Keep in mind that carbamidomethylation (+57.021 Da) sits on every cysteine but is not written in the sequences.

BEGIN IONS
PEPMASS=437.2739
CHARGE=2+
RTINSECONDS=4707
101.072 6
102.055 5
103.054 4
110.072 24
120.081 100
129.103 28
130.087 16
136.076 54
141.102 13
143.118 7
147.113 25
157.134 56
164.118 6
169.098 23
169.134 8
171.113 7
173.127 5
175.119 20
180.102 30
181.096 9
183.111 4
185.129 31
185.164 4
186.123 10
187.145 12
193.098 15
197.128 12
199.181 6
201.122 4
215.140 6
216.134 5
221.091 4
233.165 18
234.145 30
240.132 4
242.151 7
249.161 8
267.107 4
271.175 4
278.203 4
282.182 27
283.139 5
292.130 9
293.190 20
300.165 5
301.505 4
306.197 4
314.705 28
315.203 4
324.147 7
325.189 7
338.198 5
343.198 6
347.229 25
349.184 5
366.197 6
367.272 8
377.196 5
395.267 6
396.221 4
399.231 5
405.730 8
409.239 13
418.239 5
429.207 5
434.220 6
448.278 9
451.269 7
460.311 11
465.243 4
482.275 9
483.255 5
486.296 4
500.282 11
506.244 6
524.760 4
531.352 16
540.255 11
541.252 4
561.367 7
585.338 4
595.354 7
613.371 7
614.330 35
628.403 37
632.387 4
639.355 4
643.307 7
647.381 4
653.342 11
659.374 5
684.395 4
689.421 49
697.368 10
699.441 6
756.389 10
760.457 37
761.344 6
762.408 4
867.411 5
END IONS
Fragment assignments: 147.113 is y1 +K, 234.145 is y2 +S, 347.229 is y3 +L, 448.278 is y4 +T, 561.367 is y5 +L, 689.421 is y7 +GA, 760.457 is y8 +A, 185.129 is b2 +LA, 242.151 is b3 +G, 129.103 is y1-H2O, 130.087 is y1-NH3, 216.134 is y2-H2O, 157.134 is a2, 343.198 is internal GALT
Candidate: LAGALTLSK [99%]
Chemical formula: C39H72N10O12
Monoisotopic mass: 872.5331 Da
Error: +0.1 ppm
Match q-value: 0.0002
Protein match: Tripeptidyl-peptidase 2 (TPP2, A0A1D5P774)
Location: 1025-1033
Stretches of unproven order: none

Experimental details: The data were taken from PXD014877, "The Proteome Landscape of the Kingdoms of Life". Proteolysis: trypsin. Peptides were fragmented with HCD and the spectra were recorded on Q Exactive.